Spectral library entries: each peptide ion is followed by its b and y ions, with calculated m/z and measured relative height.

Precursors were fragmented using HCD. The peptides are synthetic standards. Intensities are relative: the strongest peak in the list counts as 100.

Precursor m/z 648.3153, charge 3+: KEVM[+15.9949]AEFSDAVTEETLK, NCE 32
147.113 -- 26 [y1]
258.145 -- 3 [b2]
260.197 -- 2 [y2]
310.169 -- 11 [y5(2+)]
352.668 -- 6 [b6(2+)]
357.213 -- 6 [b3]
360.692 -- 2 [y6(2+)]
361.245 -- 9 [y3]
469.718 -- 3 [b8(2+)]
490.287 -- 12 [y4]
504.249 -- 3 [b4]
527.232 -- 3 [b9(2+)]
575.286 -- 11 [b5]
619.330 -- 18 [y5]
704.328 -- 35 [b6]
720.377 -- 100 [y6]
819.446 -- 35 [y7]
851.397 -- 12 [b7]
890.483 -- 15 [y8]
938.429 -- 3 [b8]
1005.510 -- 8 [y9]
1053.456 -- 25 [b9]
1092.542 -- 4 [y10]
1124.493 -- 23 [b10]

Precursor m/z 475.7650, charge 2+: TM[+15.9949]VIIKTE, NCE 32
148.060 -- 17 [y1]
249.090 -- 100 [b2]
348.159 -- 50 [b3]
377.203 -- 74 [y3]
461.243 -- 16 [b4]
490.287 -- 46 [y4]
603.371 -- 38 [y5]
702.440 -- 56 [y6]

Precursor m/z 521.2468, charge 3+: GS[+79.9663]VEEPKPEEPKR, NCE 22
175.119 -- 3 [y1]
200.637 -- 6 [y3(2+)]
225.027 -- 4 [b2]
265.158 -- 4 [y4(2+)]
324.096 -- 1 [b3]
378.206 -- 22 [y6(2+)]
400.267 -- 5 [y3]
442.253 -- 2 [y7(2+)]
453.138 -- 3 [b4]
490.780 -- 92 [y8(2+)]
529.309 -- 2 [y4]
555.301 -- 30 [y9(2+)]
582.181 -- 3 [b5]
619.822 -- 100 [y10(2+)]
669.357 -- 23 [y11(2+)]
755.405 -- 14 [y6]
1033.424 -- 2 [b9]